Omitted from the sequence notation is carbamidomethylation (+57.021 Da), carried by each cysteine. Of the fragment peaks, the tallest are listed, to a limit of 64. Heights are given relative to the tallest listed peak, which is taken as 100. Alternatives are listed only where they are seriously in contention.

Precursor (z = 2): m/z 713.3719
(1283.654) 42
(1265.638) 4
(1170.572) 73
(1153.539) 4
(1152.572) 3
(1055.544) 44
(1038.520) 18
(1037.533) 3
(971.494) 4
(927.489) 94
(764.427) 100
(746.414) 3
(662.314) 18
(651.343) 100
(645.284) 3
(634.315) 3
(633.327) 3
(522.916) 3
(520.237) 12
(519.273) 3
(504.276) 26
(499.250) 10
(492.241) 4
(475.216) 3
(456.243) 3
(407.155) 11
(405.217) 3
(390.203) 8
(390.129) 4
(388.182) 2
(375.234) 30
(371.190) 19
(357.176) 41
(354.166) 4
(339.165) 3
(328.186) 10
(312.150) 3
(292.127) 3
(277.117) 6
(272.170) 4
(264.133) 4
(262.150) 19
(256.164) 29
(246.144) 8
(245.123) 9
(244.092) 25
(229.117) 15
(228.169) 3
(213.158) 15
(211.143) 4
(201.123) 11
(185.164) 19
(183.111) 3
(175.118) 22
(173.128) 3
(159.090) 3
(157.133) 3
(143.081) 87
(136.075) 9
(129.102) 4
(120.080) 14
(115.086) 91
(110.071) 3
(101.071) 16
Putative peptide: (+43.01)-VLDQYIFELSR
Conf.: 80%
Precursor neutral mass: 1424.729 Da
Matched peaks:
(1283.654) 42 [y(10)]
(1265.638) 4 [y(10)-H2O]
(1170.572) 73 [y(9)]
(1153.539) 4 [y(9)-NH3]
(1152.572) 3 [y(9)-H2O]
(1055.544) 44 [y(8)]
(1038.520) 18 [y(8)-NH3]
(1037.533) 3 [y(8)-H2O]
(971.494) 4 [unassigned]
(927.489) 94 [y(7)]
(764.427) 100 [y(6)]
(746.414) 3 [y(6)-H2O]
(662.314) 18 [b(5)]
(651.343) 100 [y(5)]
(645.284) 3 [b(5)-NH3]
(634.315) 3 [y(5)-NH3]
(633.327) 3 [y(5)-H2O]
(522.916) 3 [unassigned]
(520.237) 12 [internal LDQY]
(519.273) 3 [y(8)-H2O++]
(504.276) 26 [y(4)]
(499.250) 10 [b(4)]
(492.241) 4 [unassigned]
(475.216) 3 [unassigned]
(456.243) 3 [unassigned]
(407.155) 11 [internal DQY]
(405.217) 3 [unassigned]
(390.203) 8 [internal IFE]
(390.129) 4 [unassigned]
(388.182) 2 [unassigned]
(375.234) 30 [y(3)]
(371.190) 19 [b(3)]
(357.176) 41 [internal LDQ]
(354.166) 4 [unassigned]
(339.165) 3 [unassigned]
(328.186) 10 [unassigned]
(312.150) 3 [unassigned]
(292.127) 3 [internal QY]
(277.117) 6 [internal FE]
(272.170) 4 [unassigned]
(264.133) 4 [internal QY-CO]
(262.150) 19 [y(2)]
(256.164) 29 [b(2)]
(246.144) 8 [unassigned]
(245.123) 9 [y(2)-NH3]
(244.092) 25 [internal DQ]
(229.117) 15 [internal LD]
(228.169) 3 [a(2)]
(213.158) 15 [unassigned]
(211.143) 4 [unassigned]
(201.123) 11 [internal LS]
(185.164) 19 [unassigned]
(183.111) 3 [internal LS-H2O]
(175.118) 22 [y(1)]
(173.128) 3 [internal LS-CO]
(159.090) 3 [unassigned]
(157.133) 3 [unassigned]
(143.081) 87 [b(1)]
(136.075) 9 [imm(Y)]
(129.102) 4 [unassigned]
(120.080) 14 [imm(F)]
(115.086) 91 [a(1)]
(110.071) 3 [unassigned]
(101.071) 16 [imm(Q)]

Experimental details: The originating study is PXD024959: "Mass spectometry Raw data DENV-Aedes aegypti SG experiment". Species listed for the study: Aedes aegypti and Dengue virus. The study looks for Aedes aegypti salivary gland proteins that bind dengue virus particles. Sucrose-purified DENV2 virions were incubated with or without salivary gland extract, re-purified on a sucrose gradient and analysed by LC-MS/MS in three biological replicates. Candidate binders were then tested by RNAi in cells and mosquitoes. Proteolysis: trypsin.